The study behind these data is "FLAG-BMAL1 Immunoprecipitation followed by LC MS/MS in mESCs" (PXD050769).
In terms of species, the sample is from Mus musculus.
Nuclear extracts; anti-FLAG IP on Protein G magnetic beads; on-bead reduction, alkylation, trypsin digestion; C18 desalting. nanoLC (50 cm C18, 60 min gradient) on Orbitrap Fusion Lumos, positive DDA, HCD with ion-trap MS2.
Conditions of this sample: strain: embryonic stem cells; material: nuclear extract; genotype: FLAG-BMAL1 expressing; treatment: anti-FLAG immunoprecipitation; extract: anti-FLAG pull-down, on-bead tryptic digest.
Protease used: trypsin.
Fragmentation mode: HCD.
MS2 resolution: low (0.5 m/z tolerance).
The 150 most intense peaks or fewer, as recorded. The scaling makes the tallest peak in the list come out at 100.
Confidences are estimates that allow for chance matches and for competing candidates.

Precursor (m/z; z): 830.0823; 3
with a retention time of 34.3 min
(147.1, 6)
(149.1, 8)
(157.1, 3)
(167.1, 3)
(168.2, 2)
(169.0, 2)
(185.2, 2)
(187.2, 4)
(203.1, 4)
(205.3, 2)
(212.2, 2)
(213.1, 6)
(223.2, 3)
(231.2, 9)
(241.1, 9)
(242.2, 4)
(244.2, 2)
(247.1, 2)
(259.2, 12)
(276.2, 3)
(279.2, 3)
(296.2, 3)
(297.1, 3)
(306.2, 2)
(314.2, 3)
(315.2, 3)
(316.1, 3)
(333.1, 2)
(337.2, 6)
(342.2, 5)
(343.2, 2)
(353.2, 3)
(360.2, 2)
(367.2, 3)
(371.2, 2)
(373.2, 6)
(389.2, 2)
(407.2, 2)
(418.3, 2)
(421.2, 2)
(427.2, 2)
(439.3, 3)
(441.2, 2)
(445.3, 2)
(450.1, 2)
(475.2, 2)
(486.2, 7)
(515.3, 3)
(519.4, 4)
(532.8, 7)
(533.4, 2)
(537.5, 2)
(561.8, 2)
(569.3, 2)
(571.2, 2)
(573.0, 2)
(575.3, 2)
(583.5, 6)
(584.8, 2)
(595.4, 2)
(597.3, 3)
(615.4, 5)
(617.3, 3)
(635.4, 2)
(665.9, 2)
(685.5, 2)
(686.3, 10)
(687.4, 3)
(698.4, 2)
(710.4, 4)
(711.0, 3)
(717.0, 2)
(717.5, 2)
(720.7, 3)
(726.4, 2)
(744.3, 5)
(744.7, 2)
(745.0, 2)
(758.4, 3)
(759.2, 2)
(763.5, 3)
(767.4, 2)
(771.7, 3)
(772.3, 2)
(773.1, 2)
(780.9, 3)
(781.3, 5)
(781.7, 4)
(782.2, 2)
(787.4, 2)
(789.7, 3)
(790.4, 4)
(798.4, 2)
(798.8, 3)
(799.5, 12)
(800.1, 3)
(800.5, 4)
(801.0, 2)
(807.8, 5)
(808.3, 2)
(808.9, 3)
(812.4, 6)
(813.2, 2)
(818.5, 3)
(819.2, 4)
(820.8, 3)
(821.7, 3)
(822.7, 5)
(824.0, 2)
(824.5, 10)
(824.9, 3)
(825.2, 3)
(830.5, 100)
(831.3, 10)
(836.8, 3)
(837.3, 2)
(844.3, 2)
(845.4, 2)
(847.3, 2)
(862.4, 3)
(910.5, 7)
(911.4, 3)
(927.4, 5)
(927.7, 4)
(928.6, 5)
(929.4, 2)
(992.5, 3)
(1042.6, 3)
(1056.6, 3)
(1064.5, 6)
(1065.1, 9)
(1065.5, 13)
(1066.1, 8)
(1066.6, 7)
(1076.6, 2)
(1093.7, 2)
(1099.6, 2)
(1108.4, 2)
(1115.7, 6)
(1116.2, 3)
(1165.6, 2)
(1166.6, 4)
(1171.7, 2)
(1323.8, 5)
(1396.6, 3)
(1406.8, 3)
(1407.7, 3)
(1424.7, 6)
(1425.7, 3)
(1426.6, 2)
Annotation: y7 = 799.5, b2 = 259.2, p-H2O^3 = 824.5, y6 = 686.3, y19^2 = 1065.1, b2-H2O = 241.1, a2 = 231.2, y4 = 486.2, y9^2 = 532.8, y9 = 1064.5, y10^2 = 583.5, b13 = 1424.7, y1 = 147.1, y20^2 = 1115.7, y3 = 373.2, y20^3 = 744.3, y5 = 615.4, y8 = 927.4, b12 = 1323.8, y19^3 = 710.4, y5-H2O = 597.3, b13 isotope = 1425.7, y2 = 276.2, y6 isotope = 687.4, b3 = 360.2, b15^2 = 845.4, b7 = 798.4, y10 = 1165.6, y12^2 = 698.4, b10-NH3 = 1076.6
ID: EETPGQRPVVTETHQLAELN(-17.03)EK (confidence 0.75)
Precursor neutral mass: 2487.225 Da